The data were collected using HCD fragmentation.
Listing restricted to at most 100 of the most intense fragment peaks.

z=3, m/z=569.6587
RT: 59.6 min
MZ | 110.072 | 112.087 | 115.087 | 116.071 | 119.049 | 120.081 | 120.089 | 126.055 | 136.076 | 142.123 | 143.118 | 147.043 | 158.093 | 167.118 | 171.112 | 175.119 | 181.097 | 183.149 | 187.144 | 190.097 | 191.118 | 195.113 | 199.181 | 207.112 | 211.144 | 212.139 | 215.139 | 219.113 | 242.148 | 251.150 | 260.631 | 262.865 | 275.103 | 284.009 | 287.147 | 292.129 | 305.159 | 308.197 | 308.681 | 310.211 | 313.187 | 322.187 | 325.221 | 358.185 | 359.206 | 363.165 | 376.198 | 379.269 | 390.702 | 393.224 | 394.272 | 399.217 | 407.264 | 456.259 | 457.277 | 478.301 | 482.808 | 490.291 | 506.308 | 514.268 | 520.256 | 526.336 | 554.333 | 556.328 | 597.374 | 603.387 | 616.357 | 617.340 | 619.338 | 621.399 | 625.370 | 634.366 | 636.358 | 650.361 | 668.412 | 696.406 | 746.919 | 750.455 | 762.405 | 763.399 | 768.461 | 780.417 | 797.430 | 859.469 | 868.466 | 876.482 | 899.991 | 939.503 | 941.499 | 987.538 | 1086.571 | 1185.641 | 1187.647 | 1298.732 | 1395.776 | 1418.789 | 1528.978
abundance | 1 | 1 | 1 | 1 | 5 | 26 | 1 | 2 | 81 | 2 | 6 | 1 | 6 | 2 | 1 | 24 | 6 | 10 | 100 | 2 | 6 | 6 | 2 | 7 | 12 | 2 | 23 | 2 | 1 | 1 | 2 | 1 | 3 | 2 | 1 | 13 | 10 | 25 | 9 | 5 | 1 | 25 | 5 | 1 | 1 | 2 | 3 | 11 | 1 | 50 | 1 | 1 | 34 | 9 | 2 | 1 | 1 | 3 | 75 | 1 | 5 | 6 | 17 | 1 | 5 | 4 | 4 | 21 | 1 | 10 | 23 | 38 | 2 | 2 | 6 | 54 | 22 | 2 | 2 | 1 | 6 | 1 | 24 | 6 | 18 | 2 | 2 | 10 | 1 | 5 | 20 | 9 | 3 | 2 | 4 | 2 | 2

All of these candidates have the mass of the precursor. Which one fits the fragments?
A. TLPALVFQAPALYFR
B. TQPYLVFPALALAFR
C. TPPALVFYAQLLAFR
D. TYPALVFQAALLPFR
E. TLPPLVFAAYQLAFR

E - TLPPLVFAAYQLAFR.

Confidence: very high, 99%
Matched peaks:
- y_1+, 175.119
- y_2+, 322.187
- y_3+, 393.224
- y_4+, 506.308
- y_5+, 634.366
- y_6+, 797.430
- y_6++, 399.217
- y_7+, 868.466
- y_8+, 939.503
- y_9+, 1086.571
- y_10+, 1185.641
- y_11+, 1298.732
- y_12+, 1395.776
- y_13++, 746.919
- b_2+, 215.139
- b_6+, 621.399
- b_7+, 768.461
- y_1-NH3+, 158.093
- y_2-NH3+, 305.159
- y_3-NH3+, 376.198
- y_5-NH3+, 617.340
- y_6-NH3++, 390.702
- b_6-H2O+, 603.387
- b_7-H2O+, 750.455
- a_2+, 187.144
- internal PP-CO, 167.118
- internal LP-CO, 183.149
- internal FA-CO, 191.118
- internal PP, 195.113
- internal LP, 211.144
- internal FA, 219.113
- internal QL, 242.148
- internal YQ, 292.129
- internal LPP, 308.197
- internal PLV, 310.211
- internal QLA, 313.187
- internal AYQ, 363.165
- internal PPLV, 407.264
- internal PLVF, 457.277
- internal PPLVF, 554.333
- internal PPLVFA, 625.370
- imm(R-NH3), 112.087
- imm(F), 120.081
- imm(Y), 136.076